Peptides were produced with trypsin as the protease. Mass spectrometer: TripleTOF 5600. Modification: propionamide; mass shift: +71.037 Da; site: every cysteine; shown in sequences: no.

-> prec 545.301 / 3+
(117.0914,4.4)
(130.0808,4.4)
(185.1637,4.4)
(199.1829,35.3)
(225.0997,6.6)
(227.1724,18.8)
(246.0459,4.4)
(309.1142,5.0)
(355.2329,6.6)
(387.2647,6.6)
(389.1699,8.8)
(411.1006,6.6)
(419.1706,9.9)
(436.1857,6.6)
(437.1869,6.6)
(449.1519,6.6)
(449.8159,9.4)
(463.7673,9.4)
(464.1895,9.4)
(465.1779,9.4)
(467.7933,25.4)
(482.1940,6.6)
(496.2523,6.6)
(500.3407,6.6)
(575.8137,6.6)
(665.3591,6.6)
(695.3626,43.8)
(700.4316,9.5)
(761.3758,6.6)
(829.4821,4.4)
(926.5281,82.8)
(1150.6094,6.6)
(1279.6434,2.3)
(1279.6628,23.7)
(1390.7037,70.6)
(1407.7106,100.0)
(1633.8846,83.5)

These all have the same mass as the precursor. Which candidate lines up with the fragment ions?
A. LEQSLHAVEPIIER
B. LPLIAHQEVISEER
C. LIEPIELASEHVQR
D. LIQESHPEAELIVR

Candidate D. How many b and y ions does each candidate match? 2 for A, 0 for B, 2 for C and 11 for D.

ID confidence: very high, 99%
Annotated peaks: a(2) = 199.1829, int(SH) = 225.0997, b(2) = 227.1724, b(3) = 355.2329, y(3) = 387.2647, y(8)(2+) = 463.7673, int(QESH) = 482.1940, y(10)(2+) = 575.8137, y(12)-18(2+) = 695.3626, y(6) = 700.4316, y(7) = 829.4821, y(8) = 926.5281, y(10) = 1150.6094, y(11) = 1279.6628, y(12)-17 = 1390.7037, y(12) = 1407.7106, p = 1633.8846